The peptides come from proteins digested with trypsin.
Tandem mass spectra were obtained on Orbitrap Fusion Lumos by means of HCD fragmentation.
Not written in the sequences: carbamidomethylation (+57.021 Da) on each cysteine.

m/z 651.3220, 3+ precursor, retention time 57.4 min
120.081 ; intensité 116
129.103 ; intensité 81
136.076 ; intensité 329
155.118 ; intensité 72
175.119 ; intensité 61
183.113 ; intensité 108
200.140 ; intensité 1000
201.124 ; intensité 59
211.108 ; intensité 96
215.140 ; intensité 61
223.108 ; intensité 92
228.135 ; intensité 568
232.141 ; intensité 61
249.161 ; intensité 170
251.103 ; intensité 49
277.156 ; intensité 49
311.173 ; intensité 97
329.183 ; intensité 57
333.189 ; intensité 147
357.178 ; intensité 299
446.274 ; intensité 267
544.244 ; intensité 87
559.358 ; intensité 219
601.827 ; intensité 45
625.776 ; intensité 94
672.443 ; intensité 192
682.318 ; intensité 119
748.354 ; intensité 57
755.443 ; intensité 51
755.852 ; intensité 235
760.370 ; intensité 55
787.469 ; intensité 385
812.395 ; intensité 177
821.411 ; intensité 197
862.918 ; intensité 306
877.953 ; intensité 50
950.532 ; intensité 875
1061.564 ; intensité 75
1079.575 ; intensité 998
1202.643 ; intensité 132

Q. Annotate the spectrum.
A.
200.140	a2
228.135	b2
136.076	imm(Y)
862.918	y15++
755.852	y13++
812.395	y14++
249.161	internal LY-CO
682.318	y12++
120.081	imm(F)
311.173	b3-H2O
211.108	b2-NH3
625.776	y11++
544.244	y10++
175.119	y1
215.140	internal LT
329.183	b3
760.370	y7
277.156	internal LY

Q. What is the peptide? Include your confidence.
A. NLTLFLYPDDGDEAGRR, confident, 99%

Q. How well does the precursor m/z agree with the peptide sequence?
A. The theoretical value, m/z 651.3218, yields a relative error of +0.3 ppm.